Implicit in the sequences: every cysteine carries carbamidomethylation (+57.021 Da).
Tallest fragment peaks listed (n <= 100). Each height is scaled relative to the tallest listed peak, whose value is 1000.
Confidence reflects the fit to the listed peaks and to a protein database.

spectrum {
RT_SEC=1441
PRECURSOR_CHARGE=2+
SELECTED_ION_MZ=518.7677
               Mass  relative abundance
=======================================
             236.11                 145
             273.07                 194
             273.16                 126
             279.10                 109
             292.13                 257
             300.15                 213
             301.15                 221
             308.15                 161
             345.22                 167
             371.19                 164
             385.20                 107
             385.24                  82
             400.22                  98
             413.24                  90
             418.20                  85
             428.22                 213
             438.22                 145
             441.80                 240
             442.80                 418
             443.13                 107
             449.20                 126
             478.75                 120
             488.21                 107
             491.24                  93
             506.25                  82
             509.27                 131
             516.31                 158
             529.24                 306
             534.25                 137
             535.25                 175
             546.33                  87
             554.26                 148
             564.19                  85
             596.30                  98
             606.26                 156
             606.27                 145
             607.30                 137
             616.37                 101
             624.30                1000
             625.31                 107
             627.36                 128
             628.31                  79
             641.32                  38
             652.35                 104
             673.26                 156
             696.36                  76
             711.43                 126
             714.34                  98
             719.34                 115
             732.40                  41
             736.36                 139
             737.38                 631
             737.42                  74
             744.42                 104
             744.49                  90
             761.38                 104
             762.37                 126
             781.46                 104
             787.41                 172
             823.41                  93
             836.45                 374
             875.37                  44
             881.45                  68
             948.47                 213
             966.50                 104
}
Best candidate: AEVLADYAGK
Assignment confidence: highly likely, 90%
Alternatives: n/a
PTMs: none; Elemental formula: C46H73N11O16; Precursor mass error: -2.7 ppm; Intensity explained: 30%; Bond coverage: 4 of 9; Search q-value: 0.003; Neutral mass: 1035.521 Da; Stretches of unproven order: A1-E2, A5-Y7, A8-K10
Assignments: 292.13 int. YAG, 300.15 b3, 413.24 b4, 535.25 y5-18, 624.30 y6, 737.38 y7, 762.37 b7, 836.45 y8, 948.47 y9-17

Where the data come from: Species: Caulobacter vibrioides NA1000. Recorded for this sample: strain: NA1000; medium: PYE. enzyme=trypsin. The instrument in this experiment was timsTOF Pro.